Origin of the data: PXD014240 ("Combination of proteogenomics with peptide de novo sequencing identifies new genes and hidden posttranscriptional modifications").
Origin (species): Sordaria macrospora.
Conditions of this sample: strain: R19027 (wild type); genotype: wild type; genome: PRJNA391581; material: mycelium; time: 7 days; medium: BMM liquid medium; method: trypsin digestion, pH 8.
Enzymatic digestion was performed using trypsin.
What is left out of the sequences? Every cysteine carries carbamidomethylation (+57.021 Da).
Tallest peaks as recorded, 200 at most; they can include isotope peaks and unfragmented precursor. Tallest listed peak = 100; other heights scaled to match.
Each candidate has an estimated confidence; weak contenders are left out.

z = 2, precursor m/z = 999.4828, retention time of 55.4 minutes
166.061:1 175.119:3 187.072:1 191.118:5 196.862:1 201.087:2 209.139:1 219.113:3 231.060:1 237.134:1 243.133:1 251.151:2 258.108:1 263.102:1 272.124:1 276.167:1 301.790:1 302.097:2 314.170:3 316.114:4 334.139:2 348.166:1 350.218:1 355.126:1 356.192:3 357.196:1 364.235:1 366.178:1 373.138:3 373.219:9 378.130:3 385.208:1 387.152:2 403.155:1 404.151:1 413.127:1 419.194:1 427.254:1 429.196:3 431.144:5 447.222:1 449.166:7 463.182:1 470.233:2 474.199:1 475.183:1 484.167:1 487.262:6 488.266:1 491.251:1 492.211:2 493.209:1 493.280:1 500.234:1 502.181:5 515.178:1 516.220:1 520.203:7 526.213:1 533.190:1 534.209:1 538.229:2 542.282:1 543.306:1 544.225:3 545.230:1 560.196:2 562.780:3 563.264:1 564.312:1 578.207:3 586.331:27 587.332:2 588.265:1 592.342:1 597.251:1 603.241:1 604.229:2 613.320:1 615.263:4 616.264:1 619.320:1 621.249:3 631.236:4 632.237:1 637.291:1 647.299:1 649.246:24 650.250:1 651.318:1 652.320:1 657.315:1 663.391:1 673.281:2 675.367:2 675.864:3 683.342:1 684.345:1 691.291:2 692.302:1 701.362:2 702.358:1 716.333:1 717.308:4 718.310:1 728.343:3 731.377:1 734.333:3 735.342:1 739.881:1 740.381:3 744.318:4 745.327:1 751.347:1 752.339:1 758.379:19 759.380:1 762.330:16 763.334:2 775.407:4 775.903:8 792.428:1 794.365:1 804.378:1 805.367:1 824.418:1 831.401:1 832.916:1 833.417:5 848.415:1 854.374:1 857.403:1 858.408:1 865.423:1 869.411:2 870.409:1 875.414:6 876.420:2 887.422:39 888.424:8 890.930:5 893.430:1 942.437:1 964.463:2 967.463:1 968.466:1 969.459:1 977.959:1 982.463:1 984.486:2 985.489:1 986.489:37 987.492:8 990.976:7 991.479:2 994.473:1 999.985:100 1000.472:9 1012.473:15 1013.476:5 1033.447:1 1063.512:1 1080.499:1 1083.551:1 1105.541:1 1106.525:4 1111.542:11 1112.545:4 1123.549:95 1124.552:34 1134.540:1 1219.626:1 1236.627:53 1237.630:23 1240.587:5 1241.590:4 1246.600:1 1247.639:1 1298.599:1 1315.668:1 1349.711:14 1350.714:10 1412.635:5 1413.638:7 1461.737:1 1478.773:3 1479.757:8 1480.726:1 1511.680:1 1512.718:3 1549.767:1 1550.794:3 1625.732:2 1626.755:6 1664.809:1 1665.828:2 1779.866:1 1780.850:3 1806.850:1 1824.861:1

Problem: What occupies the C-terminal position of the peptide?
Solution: Arginine, i.e. R.

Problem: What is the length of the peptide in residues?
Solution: The peptide has 18 residues.

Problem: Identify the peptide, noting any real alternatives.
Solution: AFDDAEIIHVEGDVNPTR
Match confidence: secure, 99%

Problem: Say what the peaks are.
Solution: 175.12 y1, 187.07 DA internal, 191.12 a2, 201.09 AE internal, 209.14 HV-CO internal, 219.11 b2, 231.06 DD internal, 237.13 HV internal, 243.13 EI internal, 251.15 IH internal, 263.10 FD internal, 272.12 GDV internal, 276.17 y2, 302.10 DDA internal, 314.17 AEI internal, 316.11 DAE internal, 334.14 b3, 348.17 HVE-H2O internal, 350.22 IHV internal, 356.19 y3-NH3, 357.20 y3-NH3 13C, 364.24 IIH internal, 366.18 HVE internal, 373.22 y3, 378.13 FDD internal, 427.25 AEII internal, 429.20 DAEI internal, 431.14 DDAE internal, 449.17 b4, 470.23 y4-NH3, 487.26 y4, 488.27 y4 13C, 492.21 a5, 493.28 EIIH internal, 520.20 b5, 586.33 y5, 587.33 y5 13C, 621.25 a6, 631.24 b6-H2O, 632.24 b6-H2O 13C, 649.25 b6, 650.25 b6 13C, 675.37 y12²⁺, 683.34 y6-H2O, 684.35 y6-H2O 13C, 701.36 y6, 734.33 a7, 735.34 a7 13C, 739.88 y13²⁺, 744.32 b7-H2O, 745.33 b7-H2O 13C, 758.38 y7, 759.38 y7 13C, 762.33 b7, 763.33 b7 13C, 775.41 y14²⁺, 804.38 b15-H2O²⁺, 832.92 y15²⁺, 857.40 b8-H2O, 869.41 y8-H2O, 870.41 y8-H2O 13C, 875.41 b8, 876.42 b8 13C, 887.42 y8, 888.42 y8 13C, 969.46 y9-NH3, 986.49 y9, 987.49 y9 13C, 990.98 p-NH3²⁺, 991.48 p-NH3²⁺ 13C, 1012.47 b9, 1013.48 b9 13C, 1083.55 a10, 1105.54 y10-H2O, 1106.53 y10-NH3, 1111.54 b10, 1112.55 b10 13C, 1123.55 y10, 1124.55 y10 13C, 1236.63 y11, 1237.63 y11 13C, 1240.59 b11, 1241.59 b11 13C, 1349.71 y12, 1350.71 y12 13C, 1412.64 b13, 1413.64 b13 13C, 1461.74 y13-NH3, 1625.73 b15, 1664.81 y15

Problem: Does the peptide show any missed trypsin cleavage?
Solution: No missed cleavages.

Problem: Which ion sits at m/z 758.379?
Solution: mz=758.379; ion=y7; description=the last 7 residues (GDVNPTR), charge 1+

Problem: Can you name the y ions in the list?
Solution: y1, y2, y3, y4, y5, y6, y7, y8, y9, y10, y11, y12, y13, y14 and y15.

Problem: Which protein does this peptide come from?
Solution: Obg-like ATPase 1 (SMACR_04940, A0A8S8ZFH1), residues 332 to 349.